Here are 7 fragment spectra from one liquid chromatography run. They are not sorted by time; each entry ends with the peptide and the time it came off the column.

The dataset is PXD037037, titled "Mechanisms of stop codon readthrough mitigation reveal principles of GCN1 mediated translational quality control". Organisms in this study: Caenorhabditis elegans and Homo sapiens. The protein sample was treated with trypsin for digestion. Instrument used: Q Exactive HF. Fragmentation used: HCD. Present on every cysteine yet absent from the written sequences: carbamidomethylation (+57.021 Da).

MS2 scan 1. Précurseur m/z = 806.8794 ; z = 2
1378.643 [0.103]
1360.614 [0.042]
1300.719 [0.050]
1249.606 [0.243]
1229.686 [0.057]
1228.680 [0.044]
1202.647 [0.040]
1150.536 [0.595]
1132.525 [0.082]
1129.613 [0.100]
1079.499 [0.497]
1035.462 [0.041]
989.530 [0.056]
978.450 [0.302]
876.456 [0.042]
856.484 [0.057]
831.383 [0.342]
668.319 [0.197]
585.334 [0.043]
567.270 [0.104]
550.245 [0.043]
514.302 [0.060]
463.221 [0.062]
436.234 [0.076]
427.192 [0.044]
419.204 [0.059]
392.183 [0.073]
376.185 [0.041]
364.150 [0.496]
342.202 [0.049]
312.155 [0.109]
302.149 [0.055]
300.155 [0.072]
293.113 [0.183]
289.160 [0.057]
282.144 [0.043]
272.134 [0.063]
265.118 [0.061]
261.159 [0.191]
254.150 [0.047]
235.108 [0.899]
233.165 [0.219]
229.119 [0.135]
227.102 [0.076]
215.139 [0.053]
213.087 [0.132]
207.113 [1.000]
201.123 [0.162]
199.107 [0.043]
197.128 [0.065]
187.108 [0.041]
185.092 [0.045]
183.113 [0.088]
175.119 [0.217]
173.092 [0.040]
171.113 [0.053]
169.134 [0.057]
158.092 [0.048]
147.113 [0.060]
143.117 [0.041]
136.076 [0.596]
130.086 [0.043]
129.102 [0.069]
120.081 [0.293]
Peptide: AYEVATFYTMFNR (0.99)
Marked peaks:
120.081,F immonium
136.076,Y immonium
143.117,int VA-28
158.092,y1-17
171.113,int VA
173.092,int AT
175.119,y1
201.123,int EV-28
207.113,a2
229.119,int EV
235.108,b2
265.118,int YT
272.134,y2-17
282.144,int EVA-18
289.160,y2
293.113,int YE
300.155,int EVA
364.150,b3
392.183,int YEV
419.204,y3-17
436.234,y3
463.221,b4
550.245,y4-17
567.270,y4
668.319,y5
831.383,y6
978.450,y7
1079.499,y8
1132.525,y9-18
1150.536,y9
1249.606,y10
1378.643,y11
RT (min): 141.7

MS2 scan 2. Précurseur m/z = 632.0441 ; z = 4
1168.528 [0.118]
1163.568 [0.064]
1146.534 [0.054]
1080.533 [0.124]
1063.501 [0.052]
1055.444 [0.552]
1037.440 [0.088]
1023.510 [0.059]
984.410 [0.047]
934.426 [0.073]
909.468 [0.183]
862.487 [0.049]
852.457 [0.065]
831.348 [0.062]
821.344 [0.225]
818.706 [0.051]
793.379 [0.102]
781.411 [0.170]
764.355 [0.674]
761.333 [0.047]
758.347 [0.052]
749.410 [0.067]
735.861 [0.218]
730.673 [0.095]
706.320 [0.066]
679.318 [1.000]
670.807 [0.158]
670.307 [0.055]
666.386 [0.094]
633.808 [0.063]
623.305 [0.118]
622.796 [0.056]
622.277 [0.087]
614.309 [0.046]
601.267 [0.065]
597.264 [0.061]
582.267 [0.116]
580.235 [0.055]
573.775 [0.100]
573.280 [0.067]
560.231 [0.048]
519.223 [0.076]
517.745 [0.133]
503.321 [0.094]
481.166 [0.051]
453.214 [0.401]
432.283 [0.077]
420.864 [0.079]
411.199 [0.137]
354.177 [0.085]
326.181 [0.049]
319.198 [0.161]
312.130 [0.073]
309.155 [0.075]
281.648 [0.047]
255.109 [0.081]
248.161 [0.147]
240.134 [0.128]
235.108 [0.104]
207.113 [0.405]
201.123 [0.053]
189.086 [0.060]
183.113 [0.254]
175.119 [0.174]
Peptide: AYTGREFDDLPPEQQSEACRR (0.99)
Marked peaks:
175.119,y1
207.113,a2
235.108,b2
281.648,y4(2+)
420.864,y10(3+)
453.214,y11(3+)
517.745,y8(2+)
519.223,b9-18(2+)
582.267,y9(2+)
622.277,y10-17(2+)
670.307,y11-18(2+)
670.807,y11-17(2+)
679.318,y11(2+)
730.673,y18(3+)
735.861,y12(2+)
761.333,y6-17
764.355,y19(3+)
793.379,y13(2+)
818.706,y20(3+)
1037.440,b9-18
1055.444,b9
1168.528,b10
RT (min): 66.1

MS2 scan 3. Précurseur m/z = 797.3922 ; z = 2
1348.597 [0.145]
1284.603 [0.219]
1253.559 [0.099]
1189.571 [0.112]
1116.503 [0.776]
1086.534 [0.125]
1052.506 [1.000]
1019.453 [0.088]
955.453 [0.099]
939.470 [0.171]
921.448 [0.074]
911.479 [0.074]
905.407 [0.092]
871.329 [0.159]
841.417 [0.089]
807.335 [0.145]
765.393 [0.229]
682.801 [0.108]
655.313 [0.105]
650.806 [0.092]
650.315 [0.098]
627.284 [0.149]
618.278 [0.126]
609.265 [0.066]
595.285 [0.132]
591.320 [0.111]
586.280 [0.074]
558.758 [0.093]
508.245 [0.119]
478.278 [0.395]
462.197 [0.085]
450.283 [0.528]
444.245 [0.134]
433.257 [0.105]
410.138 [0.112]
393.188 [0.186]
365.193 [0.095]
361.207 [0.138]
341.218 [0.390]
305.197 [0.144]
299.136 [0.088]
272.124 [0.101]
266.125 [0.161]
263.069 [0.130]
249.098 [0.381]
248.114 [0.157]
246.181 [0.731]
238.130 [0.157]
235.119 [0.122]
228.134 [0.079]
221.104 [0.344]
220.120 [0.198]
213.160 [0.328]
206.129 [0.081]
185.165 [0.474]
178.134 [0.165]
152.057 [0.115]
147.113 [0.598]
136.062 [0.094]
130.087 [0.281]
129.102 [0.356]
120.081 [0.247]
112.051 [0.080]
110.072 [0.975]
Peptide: LVQHPNSYFM[Oxidation]DVK (0.99)
Marked peaks:
110.072,H immonium
120.081,F immonium
129.102,y1-18
130.087,y1-17
147.113,y1
185.165,a2
213.160,b2
228.134,int VQ
235.119,int HP
238.130,int QH-28
246.181,y2
263.069,int M[Oxidation]D
266.125,int QH
299.136,int PNS
341.218,b3
361.207,y3
365.193,int VQH
410.138,int FM[Oxidation]D
444.245,y4-64
450.283,a4
462.197,int PNSY
478.278,b4
508.245,y4
558.758,y9(2+)
595.285,y10-64(2+)
609.265,int PNSYF
618.278,y10-18(2+)
627.284,y10(2+)
655.313,y5
682.801,y11-17(2+)
765.393,precursor-64(2+)
905.407,y7
911.479,a8
939.470,b8
955.453,y8-64
1019.453,y8
1052.506,y9-64
1086.534,b9
1116.503,y9
1189.571,y10-64
1253.559,y10
1284.603,b11-64
1348.597,b11
RT (min): 66.7

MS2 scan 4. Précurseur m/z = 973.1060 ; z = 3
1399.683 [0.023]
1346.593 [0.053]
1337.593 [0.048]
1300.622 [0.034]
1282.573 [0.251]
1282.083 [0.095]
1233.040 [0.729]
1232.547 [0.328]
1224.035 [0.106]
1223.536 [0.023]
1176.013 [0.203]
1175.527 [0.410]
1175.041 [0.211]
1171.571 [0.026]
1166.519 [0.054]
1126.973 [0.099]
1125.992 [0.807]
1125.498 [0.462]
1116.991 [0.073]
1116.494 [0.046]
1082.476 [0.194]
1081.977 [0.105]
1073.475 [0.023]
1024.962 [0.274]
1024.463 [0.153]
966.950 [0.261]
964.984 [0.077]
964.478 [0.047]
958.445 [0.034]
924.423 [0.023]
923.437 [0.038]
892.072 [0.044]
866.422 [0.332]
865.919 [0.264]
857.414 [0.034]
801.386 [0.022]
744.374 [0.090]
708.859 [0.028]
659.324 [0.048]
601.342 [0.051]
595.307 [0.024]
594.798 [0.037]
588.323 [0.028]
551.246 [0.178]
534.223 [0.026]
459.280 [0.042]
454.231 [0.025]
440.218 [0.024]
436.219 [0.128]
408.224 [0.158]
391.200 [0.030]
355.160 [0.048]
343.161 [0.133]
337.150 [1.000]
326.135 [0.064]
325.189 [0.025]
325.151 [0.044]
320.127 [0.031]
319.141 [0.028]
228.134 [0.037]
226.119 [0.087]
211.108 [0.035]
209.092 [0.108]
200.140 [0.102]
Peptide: EPQVDVSDDSDNEAVEQELTEEQRR (0.99)
Marked peaks:
200.140,int QV-28
209.092,b2-18
226.119,int PQ
228.134,int QV
325.189,int PQV
337.150,b3-18
343.161,int QVD
355.160,b3
436.219,b4-18
440.218,int PQVD
454.231,b4
459.280,y3
551.246,b5-18
588.323,y4
594.798,y9(2+)
659.324,y10(2+)
708.859,y11(2+)
744.374,y12(2+)
801.386,y6-17
857.414,y14-17(2+)
865.919,y14(2+)
866.422,y14(2+) 13C
923.437,y15(2+)
958.445,y16-17(2+)
966.950,y16(2+)
1024.463,y17(2+)
1024.962,y17(2+) 13C
1073.475,y18-17(2+)
1081.977,y18(2+)
1082.476,y18(2+) 13C
1116.494,y19-18(2+)
1116.991,y19-17(2+)
1125.498,y19(2+)
1125.992,y19(2+) 13C
1166.519,y20-17(2+)
1171.571,y9-17
1175.041,y20(2+)
1223.536,y21-18(2+)
1224.035,y21-17(2+)
1232.547,y21(2+)
1233.040,y21(2+) 13C
1282.083,y22(2+)
1300.622,y10-17
1337.593,y23-17(2+)
1399.683,y11-17
RT (min): 93.9

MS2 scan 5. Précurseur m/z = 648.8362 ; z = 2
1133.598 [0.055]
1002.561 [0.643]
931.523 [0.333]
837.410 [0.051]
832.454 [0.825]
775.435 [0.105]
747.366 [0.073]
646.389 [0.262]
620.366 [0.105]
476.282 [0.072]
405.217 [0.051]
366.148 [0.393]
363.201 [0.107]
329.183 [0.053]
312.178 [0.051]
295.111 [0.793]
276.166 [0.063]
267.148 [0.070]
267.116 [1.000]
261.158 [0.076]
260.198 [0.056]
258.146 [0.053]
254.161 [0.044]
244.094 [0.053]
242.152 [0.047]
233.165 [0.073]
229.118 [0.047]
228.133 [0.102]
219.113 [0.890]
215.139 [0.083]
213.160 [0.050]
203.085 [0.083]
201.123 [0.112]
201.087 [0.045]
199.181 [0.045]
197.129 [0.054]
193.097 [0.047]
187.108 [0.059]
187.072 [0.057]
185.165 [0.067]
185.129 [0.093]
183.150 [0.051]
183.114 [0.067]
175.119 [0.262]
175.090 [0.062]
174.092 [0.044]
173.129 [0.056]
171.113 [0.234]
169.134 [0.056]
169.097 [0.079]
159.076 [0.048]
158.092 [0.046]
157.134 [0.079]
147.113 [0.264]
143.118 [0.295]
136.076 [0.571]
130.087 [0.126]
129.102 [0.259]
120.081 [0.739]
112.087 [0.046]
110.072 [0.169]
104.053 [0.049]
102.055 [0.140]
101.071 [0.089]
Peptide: YMAVGEGLLSTR (0.99)
Marked peaks:
102.055,E immonium
104.053,M immonium
112.087,R-17 immonium
136.076,Y immonium
143.118,int AV-28
158.092,y1-17
159.076,int GE-28
171.113,int AV
173.129,int LS-28
175.090,int MA-28
175.119,y1
183.114,int LS-18
187.072,int GE
201.123,int LS
203.085,int MA
228.133,int AVG
244.094,int GEG
267.116,a2
276.166,y2
295.111,b2
363.201,y3
366.148,b3
476.282,y4
646.389,y6
775.435,y7
832.454,y8
931.523,y9
1002.561,y10
1133.598,y11
RT (min): 107.7

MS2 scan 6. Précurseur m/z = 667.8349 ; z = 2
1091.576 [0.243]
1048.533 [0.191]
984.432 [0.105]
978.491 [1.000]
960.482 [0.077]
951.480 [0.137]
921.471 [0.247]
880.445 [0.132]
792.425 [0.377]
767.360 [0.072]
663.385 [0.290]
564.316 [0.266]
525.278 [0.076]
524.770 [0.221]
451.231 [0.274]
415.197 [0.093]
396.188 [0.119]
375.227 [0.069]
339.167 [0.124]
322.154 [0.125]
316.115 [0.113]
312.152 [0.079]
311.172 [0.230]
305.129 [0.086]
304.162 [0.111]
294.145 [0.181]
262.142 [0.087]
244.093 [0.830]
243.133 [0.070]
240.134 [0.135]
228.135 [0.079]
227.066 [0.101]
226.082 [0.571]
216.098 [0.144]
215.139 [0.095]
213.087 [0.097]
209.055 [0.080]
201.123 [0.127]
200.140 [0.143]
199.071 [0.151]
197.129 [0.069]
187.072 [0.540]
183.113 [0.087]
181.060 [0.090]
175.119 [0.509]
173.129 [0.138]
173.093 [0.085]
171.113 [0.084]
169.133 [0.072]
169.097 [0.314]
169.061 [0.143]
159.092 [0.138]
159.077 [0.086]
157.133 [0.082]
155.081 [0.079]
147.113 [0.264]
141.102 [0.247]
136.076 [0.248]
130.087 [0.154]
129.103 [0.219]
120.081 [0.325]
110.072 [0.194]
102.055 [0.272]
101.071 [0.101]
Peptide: ENIGEEVLFER (0.99)
Marked peaks:
102.055,a1
120.081,F immonium
159.077,int GE-28
169.061,int GE-18
171.113,int IG
175.119,y1
187.072,int GE
200.140,int NI-28
216.098,a2
226.082,b2-18
227.066,b2-17
228.135,int NI
244.093,b2
304.162,y2
316.115,int GEE
339.167,b3-18
396.188,b4-18
451.231,y3
564.316,y4
663.385,y5
792.425,y6
921.471,y7
960.482,y8-18
978.491,y8
1091.576,y9
RT (min): 112.6

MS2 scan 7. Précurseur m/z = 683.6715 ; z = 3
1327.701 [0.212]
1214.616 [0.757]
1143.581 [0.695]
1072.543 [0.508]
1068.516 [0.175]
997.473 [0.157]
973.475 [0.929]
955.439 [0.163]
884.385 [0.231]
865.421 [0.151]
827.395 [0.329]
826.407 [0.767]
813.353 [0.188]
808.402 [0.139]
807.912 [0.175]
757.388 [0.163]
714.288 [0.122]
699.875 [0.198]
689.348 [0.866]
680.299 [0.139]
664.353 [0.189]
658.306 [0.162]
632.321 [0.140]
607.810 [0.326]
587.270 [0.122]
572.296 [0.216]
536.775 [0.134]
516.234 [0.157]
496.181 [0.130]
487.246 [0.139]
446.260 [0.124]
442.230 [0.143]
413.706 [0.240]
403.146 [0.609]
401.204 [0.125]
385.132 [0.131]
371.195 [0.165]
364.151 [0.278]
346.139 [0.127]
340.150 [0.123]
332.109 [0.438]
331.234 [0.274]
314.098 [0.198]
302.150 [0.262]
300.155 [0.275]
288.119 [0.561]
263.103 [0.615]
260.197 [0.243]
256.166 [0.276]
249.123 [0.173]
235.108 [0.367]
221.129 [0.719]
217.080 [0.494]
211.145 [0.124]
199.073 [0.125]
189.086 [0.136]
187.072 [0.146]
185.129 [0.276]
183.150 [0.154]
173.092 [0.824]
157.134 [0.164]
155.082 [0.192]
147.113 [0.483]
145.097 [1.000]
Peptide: ATFDTDALAAVFHGGEDALK (0.99)
Marked peaks:
145.097,a2
147.113,y1
155.082,b2-18
157.134,int AL-28
173.092,b2
185.129,int AL
187.072,int DA
221.129,int TF-28
235.108,int FD-28
249.123,int TF
256.166,int ALA
260.197,y2
263.103,int FD
288.119,int TDA
300.155,int DAL
302.150,b3-18
314.098,int DTD-18
331.234,y3
332.109,int DTD
346.139,int TFD-18
364.151,int TFD
371.195,int DALA
401.204,int TDAL
403.146,int DTDA
413.706,y8(2+)
446.260,y4
487.246,y9(2+)
536.775,y10(2+)
572.296,y11(2+)
607.810,y12(2+)
632.321,y6
664.353,y13(2+)
689.348,y7
699.875,y14(2+)
757.388,y15(2+)
807.912,y16(2+)
808.402,y8-18
826.407,y8
865.421,y17(2+)
973.475,y9
1072.543,y10
1143.581,y11
1214.616,y12
1327.701,y13
RT (min): 141.7